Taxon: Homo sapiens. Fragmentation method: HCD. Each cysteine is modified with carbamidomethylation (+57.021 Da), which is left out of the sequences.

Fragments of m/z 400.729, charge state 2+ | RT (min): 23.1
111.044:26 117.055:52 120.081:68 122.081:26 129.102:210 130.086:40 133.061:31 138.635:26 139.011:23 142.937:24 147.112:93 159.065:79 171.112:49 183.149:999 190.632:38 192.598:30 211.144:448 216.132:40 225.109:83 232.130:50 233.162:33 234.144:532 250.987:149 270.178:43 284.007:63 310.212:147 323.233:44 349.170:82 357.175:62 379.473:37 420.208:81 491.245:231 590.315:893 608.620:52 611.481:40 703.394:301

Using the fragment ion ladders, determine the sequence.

The precursor at m/z 400.729, charge 2+, has a neutral mass of 799.443 Da.

y ions, from the C-terminus, starting at water plus a proton (19.018):
y1 147.112: +128.094 = K
y2 234.144: +87.032 = S
y3 349.170: +115.026 = D
y4 420.208: +71.038 = A
y5 491.245: +71.037 = A
y6 590.315: +99.070 = V
y7 703.394: +113.079 = L/I
Taking the last y ion from MH+ leaves 97.06 = P

b series read N-terminus first; origin at a proton (1.007):
b2 211.144: +210.137 = tentatively L/I + P, order unknown
b3 310.212: +99.068 = V

PIVAADSK matches; calculated mass 799.444 Da. The mass differences alone cannot distinguish L from I.

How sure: very strong, 99%
Matched peaks: 183.149 [a2]; 590.315 [y6]; 234.144 [y2]; 211.144 [b2]; 703.394 [y7]; 491.245 [y5]; 129.102 [y1-18]; 310.212 [b3]; 147.112 [y1]; 349.170 [y3]; 420.208 [y4]; 357.175 [internal-VAAD]; 171.112 [internal-VA]; 216.132 [y2-18]; 130.086 [y1-17]